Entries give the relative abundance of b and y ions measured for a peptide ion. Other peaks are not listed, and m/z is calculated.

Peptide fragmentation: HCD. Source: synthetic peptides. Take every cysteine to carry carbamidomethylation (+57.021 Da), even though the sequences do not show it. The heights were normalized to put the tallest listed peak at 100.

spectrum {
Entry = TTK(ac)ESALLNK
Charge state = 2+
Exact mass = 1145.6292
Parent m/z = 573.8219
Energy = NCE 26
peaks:
• 472.7742: 100 = y8++
• 944.5411: 86 = y8
• 774.4356: 67 = y7
• 645.3930: 54 = y6
• 523.2980: 36 = y9++
• 203.1026: 34 = b2
• 261.1557: 32 = y2
• 374.2398: 21 = y3
• 147.1128: 14 = y1
• 558.3610: 12 = y5
• 373.2082: 11 = b3
• 487.3239: 11 = y4
• 502.2508: 10 = b4
• 886.4880: 7 = b8
• 773.4039: 6 = b7
• 1045.5887: 3 = y9
• 660.3199: 2 = b6
• 1000.5309: 2 = b9
}

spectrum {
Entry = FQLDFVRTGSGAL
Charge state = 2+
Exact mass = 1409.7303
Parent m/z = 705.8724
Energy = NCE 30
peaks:
• 276.1343: 100 = b2
• 1135.6106: 95 = y11
• 1022.5266: 56 = y10
• 907.4996: 31 = y9
• 661.3628: 22 = y7
• 760.4312: 20 = y8
• 132.1019: 8 = y1
• 389.2183: 8 = b3
• 504.2453: 5 = b4
• 906.4832: 5 = b7
• 203.1390: 4 = y2
• 505.2617: 4 = y6
• 1208.6058: 3 = b11
• 1279.6429: 3 = b12
• 651.3137: 2 = b5
• 1064.5524: 2 = b9
• 1151.5844: 2 = b10
• 1263.6692: 2 = y12
• 604.8066: 1 = b11++
• 640.3251: 1 = b12++
• 1007.5309: 1 = b8
}

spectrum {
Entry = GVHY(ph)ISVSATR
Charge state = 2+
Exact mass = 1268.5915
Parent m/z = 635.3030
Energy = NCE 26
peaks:
• 557.2581: 100 = y9++
• 976.4500: 25 = y8
• 733.4203: 21 = y7
• 294.1561: 18 = b3
• 620.3362: 18 = y6
• 537.1857: 16 = b4
• 434.2358: 13 = y4
• 650.2698: 9 = b5
• 533.3042: 6 = y5
• 606.7923: 6 = y10++
• 175.1190: 4 = y1
• 548.2472: 4 = b10++
• 737.3018: 4 = b6
• 347.2037: 3 = y3
• 1113.5089: 3 = y9
• 1095.4871: 1 = b10
}

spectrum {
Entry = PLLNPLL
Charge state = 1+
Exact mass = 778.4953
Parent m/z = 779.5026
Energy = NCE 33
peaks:
• 438.2711: 100 = b4
• 211.1441: 89 = b2
• 342.2387: 61 = y3
• 324.2282: 43 = b3
• 535.3239: 23 = b5
• 456.2816: 21 = y4
• 648.4079: 13 = b6
• 245.1860: 8 = y2
}

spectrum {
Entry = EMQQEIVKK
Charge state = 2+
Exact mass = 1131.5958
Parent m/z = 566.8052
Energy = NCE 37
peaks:
• 275.2078: 100 = y2
• 147.1128: 64 = y1
• 374.2762: 56 = y3
• 744.4614: 36 = y6
• 616.4028: 35 = y5
• 487.3603: 32 = y4
• 872.5200: 23 = y7
• 261.0904: 11 = b2
• 502.2839: 9 = y8++
• 646.2501: 7 = b5
• 389.1489: 6 = b3
• 517.2075: 6 = b4
• 436.7636: 4 = y7++
• 1003.5605: 3 = y8
• 759.3342: 2 = b6
}

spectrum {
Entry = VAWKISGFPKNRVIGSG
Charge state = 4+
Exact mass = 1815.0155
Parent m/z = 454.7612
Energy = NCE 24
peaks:
• 572.9896: 100 = y16+++
• 549.3106: 63 = y15+++
• 666.3751: 20 = y13++
• 730.4226: 14 = y14++
• 609.8331: 11 = y12++
• 171.1128: 9 = b2
• 581.0018: 8 = b16+++
• 464.2722: 6 = y9++
• 551.9911: 6 = b15+++
• 487.2842: 5 = y14+++
• 566.3171: 3 = y11++
• 163.0713: 2 = y2
• 532.9839: 2 = b14+++
• 702.3893: 2 = y7
• 495.2892: 1 = b13+++
• 742.4246: 1 = b7
}

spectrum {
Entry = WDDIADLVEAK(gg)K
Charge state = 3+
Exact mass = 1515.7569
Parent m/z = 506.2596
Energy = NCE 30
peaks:
• 589.3304: 100 = y4
• 688.3988: 37 = y5
• 460.2878: 36 = y3
• 716.2886: 35 = b6
• 389.2507: 17 = y2
• 829.3727: 15 = b7
• 530.2245: 13 = b4
• 417.1405: 9 = b3
• 344.7030: 8 = y5++
• 601.2617: 8 = b5
• 916.5098: 7 = y7
• 987.5469: 6 = y8
• 302.1135: 5 = b2
• 147.1128: 4 = y1
• 458.7585: 1 = y7++
}

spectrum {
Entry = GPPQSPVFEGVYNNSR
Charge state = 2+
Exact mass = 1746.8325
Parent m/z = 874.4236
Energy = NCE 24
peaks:
• 1281.6222: 100 = y11
• 467.2249: 59 = b5
• 1593.7656: 43 = y14
• 1368.6543: 35 = y12
• 155.0815: 30 = b2
• 797.3864: 30 = y14++
• 809.3900: 27 = y7
• 380.1928: 23 = b4
• 1085.5011: 23 = y9
• 653.3002: 18 = y5
• 810.4145: 16 = b8
• 845.9128: 16 = y15++
• 939.4570: 16 = b9
• 938.4326: 15 = y8
• 663.3461: 12 = b7
• 252.1343: 9 = b3
• 1496.7129: 9 = y13
• 490.2368: 8 = y4
• 1095.5470: 8 = b11
• 376.1939: 4 = y3
• 641.3148: 4 = y11++
• 684.8307: 4 = y12++
• 1184.5695: 4 = y10
• 175.1190: 3 = y1
• 262.1510: 3 = y2
• 1258.6102: 3 = b12
• 564.2776: 2 = b6
• 752.3686: 2 = y6
• 996.4785: 2 = b10
}

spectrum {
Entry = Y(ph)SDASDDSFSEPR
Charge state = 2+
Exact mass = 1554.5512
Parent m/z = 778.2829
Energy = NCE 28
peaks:
• 1039.4327: 100 = y9
• 331.0690: 69 = b2
• 272.1717: 58 = y2
• 952.4007: 50 = y8
• 1110.4698: 44 = y10
• 1225.4967: 33 = y11
• 722.3468: 31 = y6
• 837.3737: 29 = y7
• 488.2463: 27 = y4
• 635.3148: 22 = y5
• 446.0959: 17 = b3
• 401.2143: 16 = y3
• 517.1330: 12 = b4
• 175.1190: 6 = y1
}

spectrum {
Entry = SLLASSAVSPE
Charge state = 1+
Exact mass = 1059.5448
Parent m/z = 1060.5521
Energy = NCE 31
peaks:
• 245.1132: 100 = y2
• 314.2074: 98 = b3
• 385.2445: 67 = b4
• 630.3457: 63 = b7
• 332.1452: 52 = y3
• 472.2766: 41 = b5
• 201.1234: 40 = b2
• 559.3086: 30 = b6
• 729.4141: 27 = b8
}

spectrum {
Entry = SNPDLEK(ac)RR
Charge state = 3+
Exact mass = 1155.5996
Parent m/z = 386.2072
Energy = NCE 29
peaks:
• 478.2696: 100 = y7++
• 372.2298: 50 = y5++
• 429.7432: 25 = y6++
• 251.1664: 12 = y3++
• 202.0822: 11 = b2
• 175.1190: 6 = y1
• 535.2911: 3 = y8++
• 315.6877: 2 = y4++
• 501.3256: 2 = y3
}

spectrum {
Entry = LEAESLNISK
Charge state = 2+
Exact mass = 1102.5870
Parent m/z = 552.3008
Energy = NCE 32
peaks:
• 861.4677: 100 = y8
• 243.1339: 89 = b2
• 661.3879: 32 = y6
• 990.5102: 22 = y9
• 790.4305: 21 = y7
• 461.2718: 18 = y4
• 234.1448: 16 = y2
• 314.1711: 13 = b3
• 347.2289: 9 = y3
• 574.3559: 9 = y5
• 147.1128: 4 = y1
• 757.3727: 2 = b7
}

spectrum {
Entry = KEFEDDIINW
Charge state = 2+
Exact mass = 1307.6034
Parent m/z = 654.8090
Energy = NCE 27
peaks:
• 877.3938: 100 = b7
• 990.4778: 97 = b8
• 319.1401: 83 = y2
• 205.0972: 54 = y1
• 1104.5208: 49 = b9
• 764.3098: 31 = b6
• 649.2828: 10 = b5
• 432.2242: 6 = y3
• 534.2559: 6 = b4
• 405.2133: 4 = b3
• 258.1448: 3 = b2
• 439.2005: 1 = b7++
• 495.7426: 1 = b8++
}